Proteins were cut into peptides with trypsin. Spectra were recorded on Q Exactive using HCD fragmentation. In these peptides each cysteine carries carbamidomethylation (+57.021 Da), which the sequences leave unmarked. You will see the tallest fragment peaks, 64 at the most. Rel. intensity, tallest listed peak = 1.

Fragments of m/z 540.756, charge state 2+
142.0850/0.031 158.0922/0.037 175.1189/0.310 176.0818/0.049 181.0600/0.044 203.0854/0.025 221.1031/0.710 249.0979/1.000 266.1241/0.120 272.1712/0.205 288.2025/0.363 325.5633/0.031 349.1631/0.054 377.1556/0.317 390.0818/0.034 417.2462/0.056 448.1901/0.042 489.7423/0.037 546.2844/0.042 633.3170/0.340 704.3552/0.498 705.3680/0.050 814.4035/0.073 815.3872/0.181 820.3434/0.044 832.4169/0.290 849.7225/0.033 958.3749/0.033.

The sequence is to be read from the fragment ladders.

Since the precursor at m/z 540.756 has charge 2+, its neutral mass is 1079.497 Da.

y-ion ladder, read starting at the C-terminus, from H2O plus a proton (19.018):
y1 175.1189: +156.1011 = R
y2 288.2025: +113.0836 = L/I
y3 417.2462: +129.0437 = E
y4 546.2844: +129.0382 = E
y5 633.3170: +87.0326 = S
y6 704.3552: +71.0382 = A
y7 832.4169: +128.0617 = Q
Final y -> MH+: 248.09 = a mass that would fit M(+15.99) + T

For the b series, read from the N-terminus and start from a proton (1.007):
b2 249.0979: +248.0906 = a mass that would fit M(+15.99) + T
b3 377.1556: +128.0577 = Q
b4 448.1901: +71.0345 = A

From these steps alone: [248.0906]QASEELR. Mass does not tell L from I, so L stands for either.

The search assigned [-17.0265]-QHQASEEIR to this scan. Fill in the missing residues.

Gap 248.0906 -> [-17.0265]-QH (248.091)
Peptide mass: 1079.500 Da (calculated).

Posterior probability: 99%
Fragment annotation: b2 249.0979; a2 221.1031; y6 704.3552; y2 288.2025; y5 633.3170; b3 377.1556; y1 175.1189; y7 832.4169; y7-NH3 815.3872; HQ internal 266.1241; y7-H2O 814.4035; y3 417.2462; a3 349.1631; y4 546.2844; b4 448.1901; y1-NH3 158.0922